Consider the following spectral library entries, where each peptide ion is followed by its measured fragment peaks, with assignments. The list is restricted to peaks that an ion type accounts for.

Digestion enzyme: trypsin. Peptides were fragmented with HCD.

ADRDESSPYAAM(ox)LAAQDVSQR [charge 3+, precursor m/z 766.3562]
136.0758 30 immonium Y
175.1198 33 y1
216.0984 8 SQ internal
219.0792 12 AM(ox) internal
233.1311 23 PY-CO internal
261.1250 19 PY internal
332.1631 19 PYA internal
390.2110 32 y3
420.6793 17 b8-H2O²⁺
429.6844 16 b8²⁺
489.2803 30 y4
511.2191 23 b9²⁺
537.7290 11 b10-H2O²⁺
546.7352 52 b10²⁺
573.2432 7 b11-H2O²⁺
582.2534 40 b11²⁺
604.3089 27 y5
655.7706 13 b12²⁺
656.2643 15 b6-H2O
732.3675 43 y6
743.2962 23 b7-H2O
761.3058 38 b7
803.4035 100 y7
874.4397 99 y8
987.5292 53 y9
1021.4265 35 b9
1092.4562 32 b10
1135.5060 16 a11
1163.4941 36 b11
1310.5359 18 b12
Reliability: very strong, 99%